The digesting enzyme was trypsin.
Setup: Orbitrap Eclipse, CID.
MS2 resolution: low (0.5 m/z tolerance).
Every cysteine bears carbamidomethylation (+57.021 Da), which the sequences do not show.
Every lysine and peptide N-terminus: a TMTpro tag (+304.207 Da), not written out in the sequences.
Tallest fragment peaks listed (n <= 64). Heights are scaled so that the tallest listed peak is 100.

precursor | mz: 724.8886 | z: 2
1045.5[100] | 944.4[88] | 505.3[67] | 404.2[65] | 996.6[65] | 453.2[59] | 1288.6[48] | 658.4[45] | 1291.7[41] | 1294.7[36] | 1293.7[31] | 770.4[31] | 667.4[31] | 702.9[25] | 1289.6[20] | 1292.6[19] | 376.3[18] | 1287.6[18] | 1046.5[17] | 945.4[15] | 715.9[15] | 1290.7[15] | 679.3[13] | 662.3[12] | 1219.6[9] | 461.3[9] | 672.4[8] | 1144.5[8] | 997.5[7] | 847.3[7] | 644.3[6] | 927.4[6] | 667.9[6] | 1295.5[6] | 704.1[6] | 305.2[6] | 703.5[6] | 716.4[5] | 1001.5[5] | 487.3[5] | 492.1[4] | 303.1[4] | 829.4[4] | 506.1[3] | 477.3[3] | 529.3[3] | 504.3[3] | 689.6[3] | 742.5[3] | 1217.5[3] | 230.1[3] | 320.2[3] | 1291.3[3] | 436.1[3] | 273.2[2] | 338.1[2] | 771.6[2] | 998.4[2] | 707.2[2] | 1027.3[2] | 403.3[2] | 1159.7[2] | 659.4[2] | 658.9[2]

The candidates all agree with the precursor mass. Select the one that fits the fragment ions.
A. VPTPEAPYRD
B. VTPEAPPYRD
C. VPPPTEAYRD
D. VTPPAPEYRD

D, VTPPAPEYRD.

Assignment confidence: confident
Explained peaks: 273.2 [y2-NH3]; 376.3 [a1]; 404.2 [b1]; 436.1 [y3-NH3]; 453.2 [y3]; 477.3 [a2]; 487.3 [b2-H2O]; 505.3 [b2]; 658.4 [b9++]; 662.3 [y5-NH3]; 679.3 [y5]; 715.9 [prec-H2O++]; 742.5 [a5]; 770.4 [b5]; 771.6 [b5 13C]; 829.4 [y7-H2O]; 847.3 [y7]; 927.4 [y8-NH3]; 944.4 [y8]; 945.4 [y8 13C]; 996.6 [b7]; 997.5 [b7 13C]; 1045.5 [y9]; 1046.5 [y9 13C]; 1159.7 [b8]